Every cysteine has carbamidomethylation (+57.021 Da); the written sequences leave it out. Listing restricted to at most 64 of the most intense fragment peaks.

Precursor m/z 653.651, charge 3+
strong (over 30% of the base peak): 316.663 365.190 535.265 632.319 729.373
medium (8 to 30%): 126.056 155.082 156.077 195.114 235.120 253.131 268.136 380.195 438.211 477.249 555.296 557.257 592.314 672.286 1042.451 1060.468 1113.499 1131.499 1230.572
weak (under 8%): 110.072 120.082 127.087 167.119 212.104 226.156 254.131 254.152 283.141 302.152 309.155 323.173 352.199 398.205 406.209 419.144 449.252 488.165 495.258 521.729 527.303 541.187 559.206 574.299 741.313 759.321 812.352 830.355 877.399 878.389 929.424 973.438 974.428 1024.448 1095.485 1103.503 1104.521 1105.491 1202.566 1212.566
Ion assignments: 110.072 is immonium H, 120.082 is immonium F, 127.087 is a2, 155.082 is b2, 156.077 is y1, 167.119 is internal-PP-CO, 195.114 is internal-PP, 212.104 is internal-PGG, 235.120 is y2-H2O, 253.131 is y2, 254.152 is internal-PGV, 268.136 is y6 2+, 283.141 is internal-PGGA, 302.152 is b3, 309.155 is internal-PPGG, 316.663 is y7 2+, 365.190 is y8 2+, 380.195 is internal-PPGGA, 406.209 is internal-PPPGG, 419.144 is internal-STDD, 438.211 is y5, 477.249 is internal-PPPGGA, 527.303 is a6, 535.265 is y6, 555.296 is b6, 557.257 is internal-PGVSTD, 632.319 is y7, 729.373 is y8, 973.438 is b10, 1042.451 is b11-H2O, 1060.468 is b11, 1103.503 is a12, 1113.499 is b12-H2O, 1131.499 is b12, 1212.566 is b13-H2O, 1230.572 is b13
Ranked matches: {"GPFPGVSTDDSAVPPPGGAPH": "99%"}
Formula: C87H127N23O29
Bonds covered: 12 of 20
Source protein: E3 ubiquitin-protein ligase ZNRF1 (ZNRF1, Q8ND25)
Position in protein: 13-33
Taxon: Homo sapiens
Order not shown by the fragments: G1-P2, P4-V6, S7-D10, G17-A19

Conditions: The sample was sourced from Homo sapiens. MS2 fragmentation method: HCD.